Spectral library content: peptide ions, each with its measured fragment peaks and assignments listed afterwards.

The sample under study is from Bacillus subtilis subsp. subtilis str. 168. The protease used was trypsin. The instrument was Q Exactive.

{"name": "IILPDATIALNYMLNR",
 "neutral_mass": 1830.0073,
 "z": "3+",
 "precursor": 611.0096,
 "mass_to_charge": [104.053, 120.081, 129.103, 130.085, 136.076, 146.109, 147.112, 157.134, 175.119, 185.091, 185.129, 192.069, 196.616, 199.180, 211.794, 216.098, 227.175, 228.135, 258.030, 284.124, 367.161, 402.243, 498.258, 533.284, 582.068, 696.346, 706.413, 781.551, 810.390, 923.470, 994.515, 1238.694],
 "int": [10, 100, 10, 9, 40, 9, 26, 25, 12, 11, 9, 29, 8, 85, 31, 23, 55, 11, 9, 19, 21, 19, 14, 30, 9, 35, 10, 10, 45, 18, 17, 10],
 "ann": ["immonium M", "", "", "", "immonium Y", "", "", "internal-IA-CO", "y1", "", "internal-IA", "", "", "a2", "", "", "b2", "internal-LN", "", "internal-PDA", "", "y3", "", "y4", "", "y5", "b7-H2O", "", "y6", "y7", "y8", ""]}
Conf.: near certain, 99%

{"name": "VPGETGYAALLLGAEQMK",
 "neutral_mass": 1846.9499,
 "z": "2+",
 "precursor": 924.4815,
 "mass_to_charge": [110.071, 120.081, 129.102, 136.076, 137.121, 138.091, 147.045, 147.113, 155.081, 169.134, 197.127, 210.673, 278.153, 284.124, 383.193, 385.172, 513.270, 535.254, 577.267, 663.309, 747.346, 776.402, 874.946, 889.469, 1002.549, 1073.599, 1144.641, 1364.730],
 "int": [16, 13, 37, 24, 11, 12, 12, 25, 27, 36, 29, 100, 22, 71, 20, 15, 15, 22, 14, 70, 15, 32, 15, 29, 20, 34, 42, 22],
 "ann": ["", "", "y1-H2O", "immonium Y", "", "", "", "y1", "internal-PG", "a2", "b2", "", "y2", "internal-PGE", "b4", "internal-PGET", "", "y4", "", "y6", "", "y7", "y17 2+", "y8", "y9", "y10", "y11", "y13"]}
Conf.: near certain, 99%

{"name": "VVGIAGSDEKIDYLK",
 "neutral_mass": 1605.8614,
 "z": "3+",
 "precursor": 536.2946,
 "mass_to_charge": [110.072, 120.081, 129.102, 130.087, 136.076, 143.118, 147.113, 157.134, 171.113, 171.149, 175.119, 176.035, 185.128, 197.129, 199.144, 210.834, 215.139, 218.150, 223.108, 225.124, 242.150, 243.134, 256.166, 260.197, 314.172, 330.127, 423.261, 463.256, 517.298, 538.287, 646.341, 651.372, 759.425, 828.444, 830.463, 1023.544, 1110.566, 1167.590, 1238.626, 1408.733],
 "int": [12, 13, 24, 17, 12, 62, 37, 16, 32, 100, 4, 5, 5, 14, 25, 7, 34, 9, 9, 4, 7, 12, 14, 10, 5, 6, 10, 8, 5, 7, 28, 6, 9, 6, 18, 5, 6, 25, 42, 13],
 "ann": ["", "", "y1-H2O", "y1-NH3", "immonium Y", "internal-GI-CO", "y1", "internal-IA-CO", "internal-GI", "a2", "", "", "internal-IA", "", "b2", "", "", "", "", "", "internal-GIA", "", "b3", "y2", "", "", "y3", "", "", "y4", "", "y5", "", "", "", "y8", "y9", "y10", "y11", "y13"]}
Conf.: near certain, 99%

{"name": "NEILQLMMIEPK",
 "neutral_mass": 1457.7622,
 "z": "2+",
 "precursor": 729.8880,
 "mass_to_charge": [102.055, 120.081, 125.974, 129.102, 136.076, 141.861, 147.113, 149.250, 155.457, 155.709, 185.056, 199.072, 216.098, 226.083, 242.151, 244.093, 244.166, 329.157, 339.164, 355.196, 355.239, 357.177, 373.201, 456.927, 470.266, 583.112, 617.328, 658.314, 686.311, 687.491, 748.378, 853.634, 861.470, 972.484, 989.514, 1102.601],
 "int": [4, 13, 3, 10, 5, 4, 8, 4, 5, 6, 5, 9, 31, 17, 11, 100, 45, 5, 5, 17, 5, 49, 5, 4, 5, 4, 9, 4, 11, 4, 11, 4, 8, 8, 10, 30],
 "ann": ["immonium E", "", "", "y1-H2O", "", "", "y1", "", "", "", "", "", "a2", "b2-H2O", "internal-LQ", "b2", "y2", "", "b3-H2O", "y3-H2O", "", "b3", "y3", "", "b4", "", "y5", "", "", "", "y6", "", "y7", "y8-NH3", "y8", "y9"]}
Conf.: near certain, 99%